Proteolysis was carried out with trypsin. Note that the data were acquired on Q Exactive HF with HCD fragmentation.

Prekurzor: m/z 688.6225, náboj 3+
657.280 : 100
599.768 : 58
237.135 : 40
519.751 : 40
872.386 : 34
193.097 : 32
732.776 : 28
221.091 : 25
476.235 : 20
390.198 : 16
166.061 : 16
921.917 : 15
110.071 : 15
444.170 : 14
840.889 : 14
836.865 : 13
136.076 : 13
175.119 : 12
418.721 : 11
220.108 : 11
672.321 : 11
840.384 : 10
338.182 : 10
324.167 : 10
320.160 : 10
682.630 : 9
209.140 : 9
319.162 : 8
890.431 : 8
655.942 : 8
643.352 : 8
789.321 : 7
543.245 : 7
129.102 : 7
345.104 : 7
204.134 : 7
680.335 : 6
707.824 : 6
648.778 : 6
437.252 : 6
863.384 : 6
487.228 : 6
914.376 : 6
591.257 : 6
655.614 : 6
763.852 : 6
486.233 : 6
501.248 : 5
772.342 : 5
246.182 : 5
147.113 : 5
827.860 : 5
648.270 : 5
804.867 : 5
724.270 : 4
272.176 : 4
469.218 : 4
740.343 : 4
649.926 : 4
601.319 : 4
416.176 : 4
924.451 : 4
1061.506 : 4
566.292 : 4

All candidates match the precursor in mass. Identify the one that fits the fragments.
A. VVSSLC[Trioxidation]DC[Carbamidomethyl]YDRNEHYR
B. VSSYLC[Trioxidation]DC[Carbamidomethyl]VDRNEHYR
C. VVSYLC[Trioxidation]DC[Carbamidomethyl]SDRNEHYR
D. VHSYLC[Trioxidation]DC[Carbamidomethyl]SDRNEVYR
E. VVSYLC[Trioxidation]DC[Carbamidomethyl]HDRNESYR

Option: D; peptide: VHSYLC[Trioxidation]DC[Carbamidomethyl]SDRNEVYR. Matched b and y fragment ions: 2 for A, 2 for B, 2 for C, 16 for D and 2 for E.

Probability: 90%
Interpreted peaks:
- imm(H), 110.071
- imm(Y), 136.076
- y1, 175.119
- a2, 209.140
- b2, 237.135
- b3, 324.167
- y2, 338.182
- y6 2+, 418.721
- y3, 437.252
- b4-H2O, 469.218
- y7 2+, 476.235
- b4, 487.228
- internal-HSYL, 501.248
- y8 2+, 519.751
- y4, 566.292
- y9-NH3 2+, 591.257
- y9 2+, 599.768
- y10-H2O 2+, 648.270
- y10-H2O 2+ isotope, 648.778
- y10 2+, 657.280
- y5, 680.335
- y11-NH3 2+, 724.270
- y11 2+, 732.776
- y12 2+, 789.321
- y14 2+, 914.376